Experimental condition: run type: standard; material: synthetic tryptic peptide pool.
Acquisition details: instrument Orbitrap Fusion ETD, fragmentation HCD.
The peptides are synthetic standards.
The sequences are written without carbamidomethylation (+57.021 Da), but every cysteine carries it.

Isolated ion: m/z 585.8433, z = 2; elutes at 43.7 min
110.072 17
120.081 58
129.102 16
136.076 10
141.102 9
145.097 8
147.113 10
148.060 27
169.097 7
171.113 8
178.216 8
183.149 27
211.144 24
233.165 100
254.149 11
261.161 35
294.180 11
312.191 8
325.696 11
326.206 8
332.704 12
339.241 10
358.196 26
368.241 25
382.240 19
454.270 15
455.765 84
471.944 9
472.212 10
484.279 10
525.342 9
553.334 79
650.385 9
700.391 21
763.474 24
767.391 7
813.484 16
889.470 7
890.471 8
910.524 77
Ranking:
- IFPIKDVPLE | 0.99
Modifications: none | Calculated monoisotopic mass: 1169.6696 Da | Mass error: +2.1 ppm | Measured neutral mass: 1169.672 Da | Order not shown by the fragments: I1-F2, P3-I4, K5-V7
Peak annotations: immonium F at 120.081; y1 at 148.060; internal-PI-CO at 183.149; internal-PI at 211.144; a2 at 233.165; b2 at 261.161; internal-PIK at 339.241; y3 at 358.196; internal-PIKD at 454.270; b8(2+) at 455.765; internal-PIKDV at 553.334; internal-PIKDVP at 650.385; y6 at 700.391; b7 at 813.484; b8 at 910.524